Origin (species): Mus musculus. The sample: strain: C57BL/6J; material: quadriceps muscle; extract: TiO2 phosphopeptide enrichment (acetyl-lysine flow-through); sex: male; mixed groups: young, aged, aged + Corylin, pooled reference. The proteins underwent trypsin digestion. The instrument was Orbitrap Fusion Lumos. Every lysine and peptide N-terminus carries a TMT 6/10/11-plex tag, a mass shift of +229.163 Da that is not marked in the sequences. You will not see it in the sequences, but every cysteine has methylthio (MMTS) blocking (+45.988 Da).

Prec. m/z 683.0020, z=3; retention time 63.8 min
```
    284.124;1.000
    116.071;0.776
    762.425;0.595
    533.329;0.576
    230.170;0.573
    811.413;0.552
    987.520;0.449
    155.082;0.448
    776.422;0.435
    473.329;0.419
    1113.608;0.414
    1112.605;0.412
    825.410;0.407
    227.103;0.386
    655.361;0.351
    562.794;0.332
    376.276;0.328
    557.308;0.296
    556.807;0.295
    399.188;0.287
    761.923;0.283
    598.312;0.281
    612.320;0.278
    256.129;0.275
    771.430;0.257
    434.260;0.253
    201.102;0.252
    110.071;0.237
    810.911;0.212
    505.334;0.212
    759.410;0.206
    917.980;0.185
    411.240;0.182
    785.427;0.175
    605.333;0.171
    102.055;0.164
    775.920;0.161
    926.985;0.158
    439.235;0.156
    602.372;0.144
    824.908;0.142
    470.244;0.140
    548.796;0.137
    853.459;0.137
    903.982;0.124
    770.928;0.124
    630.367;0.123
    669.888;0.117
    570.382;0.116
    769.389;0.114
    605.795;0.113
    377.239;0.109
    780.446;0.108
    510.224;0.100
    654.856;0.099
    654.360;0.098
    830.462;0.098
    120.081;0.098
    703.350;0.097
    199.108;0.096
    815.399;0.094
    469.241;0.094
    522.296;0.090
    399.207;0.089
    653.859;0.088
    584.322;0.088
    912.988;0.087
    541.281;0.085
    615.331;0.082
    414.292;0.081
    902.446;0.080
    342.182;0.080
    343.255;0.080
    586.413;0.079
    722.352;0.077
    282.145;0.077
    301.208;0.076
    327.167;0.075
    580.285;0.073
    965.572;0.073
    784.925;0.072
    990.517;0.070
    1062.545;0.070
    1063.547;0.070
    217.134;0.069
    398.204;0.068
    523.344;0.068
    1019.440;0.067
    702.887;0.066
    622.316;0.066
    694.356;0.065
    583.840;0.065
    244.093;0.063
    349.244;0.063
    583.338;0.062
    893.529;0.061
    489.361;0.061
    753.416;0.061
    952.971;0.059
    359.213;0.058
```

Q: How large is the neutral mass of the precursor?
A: 2045.984 Da, obtained as 3 × (m/z − 1.00728).

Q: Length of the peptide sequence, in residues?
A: It contains 17 residues.

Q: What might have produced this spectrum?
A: FGVPAEGRS[Phospho]PPPFPGEP
Confidence in the match: 0.99

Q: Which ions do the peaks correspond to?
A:
y3-H2O 284.124
y1 116.071
b3 533.329
whole tag 230.170
b9-H3PO4+i 1113.608
b9-H3PO4 1112.605
y2-H2O 227.103
b9-H3PO4^2+i 557.308
b9-H3PO4^2 556.807
y4 399.188
b2 434.260
a3 505.334
b10-H3PO4^2 605.333
imm(E) 102.055
b13-H3PO4^2 775.920
PPPF internal 439.235
b13^2 824.908
b9^2 605.795
b1 377.239
b11-H3PO4^2+i 654.360
b6 830.462
imm(F) 120.081
b8^2 522.296
b11-H3PO4^2 653.859
PPF internal 342.182
y7-H2O 722.352
y10-H3PO4 1062.545
y10-H3PO4+i 1063.547
a1 349.244

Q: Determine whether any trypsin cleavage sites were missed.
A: Count: 1. Location: after R8.

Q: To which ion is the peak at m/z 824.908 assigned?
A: m/z 824.908 is assigned as b13^2, that is, the first 13 residues (FGVPAEGRSPPPF), charge 2+.

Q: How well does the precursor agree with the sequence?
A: Against the calculated m/z of 683.0011, the error is +1.3 ppm.